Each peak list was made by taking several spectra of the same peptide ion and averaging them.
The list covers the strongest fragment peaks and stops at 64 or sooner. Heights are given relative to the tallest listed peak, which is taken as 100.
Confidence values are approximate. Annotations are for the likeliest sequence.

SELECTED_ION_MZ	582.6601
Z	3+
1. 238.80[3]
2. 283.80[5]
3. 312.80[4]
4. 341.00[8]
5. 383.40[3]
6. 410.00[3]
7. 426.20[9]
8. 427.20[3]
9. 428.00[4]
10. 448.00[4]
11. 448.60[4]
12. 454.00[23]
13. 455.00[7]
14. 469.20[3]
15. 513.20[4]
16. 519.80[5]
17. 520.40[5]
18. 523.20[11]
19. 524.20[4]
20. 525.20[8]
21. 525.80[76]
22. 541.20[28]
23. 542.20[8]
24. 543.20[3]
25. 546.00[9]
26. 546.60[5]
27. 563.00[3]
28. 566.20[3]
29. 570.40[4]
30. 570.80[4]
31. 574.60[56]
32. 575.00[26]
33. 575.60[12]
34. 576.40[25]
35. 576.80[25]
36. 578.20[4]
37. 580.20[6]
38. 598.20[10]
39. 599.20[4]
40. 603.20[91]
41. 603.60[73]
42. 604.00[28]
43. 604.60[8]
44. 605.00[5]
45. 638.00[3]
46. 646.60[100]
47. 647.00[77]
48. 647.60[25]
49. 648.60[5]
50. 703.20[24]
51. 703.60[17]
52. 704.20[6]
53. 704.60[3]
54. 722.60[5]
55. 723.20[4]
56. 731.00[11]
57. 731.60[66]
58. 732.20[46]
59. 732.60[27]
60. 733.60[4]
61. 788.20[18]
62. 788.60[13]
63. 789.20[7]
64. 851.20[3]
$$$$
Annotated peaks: {"y10^2": 546.00, "y11^2": 574.60, "y12^2": 603.20, "y13^2": 646.60, "y14^2": 703.20, "y15^2": 731.60, "y16^2": 788.20, "y16^3": 525.80, "b4": 341.00, "b5": 454.00, "b6": 541.20, "b7": 598.20, "b6-18": 523.20, "b7-18": 580.20, "b10^2 or a5": 426.20, "precursor-18^3": 576.80, "b5 isotope": 455.00, "b6-18 isotope": 524.20, "b6 isotope": 542.20, "b7 isotope": 599.20}
Putative peptide: GIIGLSGGPVEVHGLQGR - 0.99
Modifications: none
Formula: C76H128N24O23
Cleavages seen: 7 of 17

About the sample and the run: The sample is from Danio rerio. The technique used to fragment the peptides was CID. Fragment tolerance: 0.5 m/z.